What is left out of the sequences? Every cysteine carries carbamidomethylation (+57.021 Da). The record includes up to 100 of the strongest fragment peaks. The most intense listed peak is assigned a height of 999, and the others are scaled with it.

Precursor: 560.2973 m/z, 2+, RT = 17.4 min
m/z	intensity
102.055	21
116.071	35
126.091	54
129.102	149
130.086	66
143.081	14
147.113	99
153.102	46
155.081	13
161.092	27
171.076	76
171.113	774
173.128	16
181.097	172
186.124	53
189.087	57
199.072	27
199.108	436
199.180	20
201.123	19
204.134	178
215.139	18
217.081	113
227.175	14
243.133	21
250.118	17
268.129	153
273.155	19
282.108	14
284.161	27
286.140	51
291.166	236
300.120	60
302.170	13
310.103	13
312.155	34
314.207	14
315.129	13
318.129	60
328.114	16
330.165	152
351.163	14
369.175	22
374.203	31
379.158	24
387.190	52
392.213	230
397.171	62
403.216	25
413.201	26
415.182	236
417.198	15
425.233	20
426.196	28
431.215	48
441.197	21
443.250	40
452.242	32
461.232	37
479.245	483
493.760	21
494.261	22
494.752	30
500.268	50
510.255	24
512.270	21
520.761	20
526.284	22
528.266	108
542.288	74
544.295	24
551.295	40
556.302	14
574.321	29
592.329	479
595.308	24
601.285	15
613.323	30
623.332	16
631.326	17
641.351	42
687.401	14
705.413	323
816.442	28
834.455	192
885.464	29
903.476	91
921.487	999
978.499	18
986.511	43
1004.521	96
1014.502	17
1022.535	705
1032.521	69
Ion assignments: 147.113 is y1; 204.134 is y2; 291.166 is y3; 392.213 is y4; 479.245 is y5; 592.329 is y6; 705.413 is y7; 834.455 is y8; 921.487 is y9; 1022.535 is y10; 199.108 is b2; 286.140 is b3; 415.182 is b4; 528.266 is b5; 641.351 is b6; 129.102 is y1-H2O; 130.086 is y1-NH3; 186.124 is y2-H2O; 273.155 is y3-H2O; 374.203 is y4-H2O; 461.232 is y5-H2O; 574.321 is y6-H2O; 687.401 is y7-H2O; 816.442 is y8-H2O; 903.476 is y9-H2O; 452.242 is y9-H2O(2+); 1004.521 is y10-H2O; 181.097 is b2-H2O; 268.129 is b3-H2O; 397.171 is b4-H2O; 510.255 is b5-H2O; 171.113 is a2; 387.190 is a4; 500.268 is a5; 551.295 is precursor-H2O(2+); 161.092 is internal TS-CO; 171.076 is internal TS-H2O; 173.128 is internal LS-CO; 189.087 is internal TS; 199.072 is internal SE-H2O; 199.180 is internal IL-CO; 201.123 is internal LS; 215.139 is internal EI-CO; 217.081 is internal SE; 227.175 is internal IL; 243.133 is internal EI; 284.161 is internal LST-H2O; 300.120 is internal TSE-H2O; 302.170 is internal LST; 312.155 is internal SEI-H2O; 314.207 is internal ILS; 318.129 is internal TSE; 330.165 is internal SEI; 431.215 is internal TSEI; 443.250 is internal SEIL; 102.055 is imm E
Proposed peptides:
1. PTSEILSTSGK (confidence 0.99)
Modifications: none; Molecular formula: C47H82N12O19; Error: -1.7 ppm; Intensity explained: 89%; Backbone bonds with an ion: 10 of 10; Protein's organism: Homo sapiens; Measured neutral mass: 1118.580 Da; Order taken from the database: none

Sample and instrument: Species: Homo sapiens. Conditions of this sample: method: Q Exactive, LC-MS/MS. Protease for the digest: trypsin. The experiment used HCD for fragmentation.